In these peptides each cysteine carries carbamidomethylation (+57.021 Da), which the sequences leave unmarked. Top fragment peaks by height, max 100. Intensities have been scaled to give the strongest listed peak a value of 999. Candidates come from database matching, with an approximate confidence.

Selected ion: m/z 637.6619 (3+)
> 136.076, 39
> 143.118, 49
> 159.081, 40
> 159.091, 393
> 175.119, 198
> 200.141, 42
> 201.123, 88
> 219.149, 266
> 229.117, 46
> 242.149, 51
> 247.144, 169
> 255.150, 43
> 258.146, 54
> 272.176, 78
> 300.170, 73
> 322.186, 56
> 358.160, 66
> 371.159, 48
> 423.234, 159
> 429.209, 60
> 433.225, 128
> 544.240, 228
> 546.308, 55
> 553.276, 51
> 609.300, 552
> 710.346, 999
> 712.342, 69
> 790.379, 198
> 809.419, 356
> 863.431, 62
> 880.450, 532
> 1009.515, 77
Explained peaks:
175.119  y1 +R
322.186  y2 +F
423.234  y3 +T
609.300  y5 +GE
710.346  y6 +T
809.419  y7 +V
880.450  y8 +A
247.144  b2 +FV
433.225  b3 +W
546.308  b4 +L
790.379  b6 +ED
863.431  y8-NH3
219.149  a2
201.123  VT internal
229.117  DI internal
242.149  IQ internal
258.146  VTG internal
272.176  WL-CO internal
300.170  WL internal
358.160  LED internal
544.240  WLED internal
159.091  Imm-W
Shortlist:
- FVWLEDIQAVTGETFR 0.99
Modifications: none; Precursor mass error: +3.4 ppm; Explained intensity: 90%; Protein: Nuclear exosome regulator NRDE2 (NRDE2, Q9H7Z3); Residues: 149-164; Measured neutral mass: 1909.964 Da; Stretches of unproven order: F1-V2, E5-D6, I7-Q8, G12-E13

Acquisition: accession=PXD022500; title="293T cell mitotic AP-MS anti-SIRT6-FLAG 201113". Derived from Homo sapiens. Experimental condition: strain: HEK293T; material: cells; treatment: paclitaxel (mitotic arrest); time: mitosis; medium: DMEM with 10% fetal bovine serum; extract: anti-FLAG immunoprecipitation, in-gel digest. Proteolysis was carried out with trypsin. Spectra from Q Exactive HF, fragmentation method HCD.